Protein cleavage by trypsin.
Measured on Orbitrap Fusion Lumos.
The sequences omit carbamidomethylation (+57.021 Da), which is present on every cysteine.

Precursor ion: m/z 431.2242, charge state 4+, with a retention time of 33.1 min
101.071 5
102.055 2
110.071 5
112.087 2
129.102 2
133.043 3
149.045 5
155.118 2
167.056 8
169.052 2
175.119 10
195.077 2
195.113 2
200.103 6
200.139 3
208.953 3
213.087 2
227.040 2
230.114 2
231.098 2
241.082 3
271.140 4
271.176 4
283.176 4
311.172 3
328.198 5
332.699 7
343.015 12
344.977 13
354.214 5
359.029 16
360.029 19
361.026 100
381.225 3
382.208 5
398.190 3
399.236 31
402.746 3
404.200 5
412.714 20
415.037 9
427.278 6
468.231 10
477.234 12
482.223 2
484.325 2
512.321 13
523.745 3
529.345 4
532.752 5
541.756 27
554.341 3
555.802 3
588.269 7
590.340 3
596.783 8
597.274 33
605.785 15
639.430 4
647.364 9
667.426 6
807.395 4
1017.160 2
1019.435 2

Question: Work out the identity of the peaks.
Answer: 101.071: imm(Q); 102.055: imm(E); 112.087: imm(R-NH3); 133.043: imm(C(cam)); 175.119: y1; 200.103: internal-AQ; 200.139: b2; 271.140: internal-AQA; 311.172: b3-NH3; 328.198: b3; 332.699: y5²⁺; 381.225: b4-H2O; 382.208: b4-NH3; 399.236: b4; 412.714: y6²⁺; 427.278: y3-NH3; 468.231: y7-H2O²⁺; 477.234: y7²⁺; 484.325: a5; 512.321: b5; 532.752: y8-H2O²⁺; 541.756: y8²⁺; 590.340: y4-NH3; 596.783: y9-H2O²⁺; 597.274: y9-NH3²⁺; 605.785: y9²⁺; 647.364: y5-NH3; 807.395: y6-NH3

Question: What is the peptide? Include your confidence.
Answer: {"KAQALQEECGYLRR": 0.99}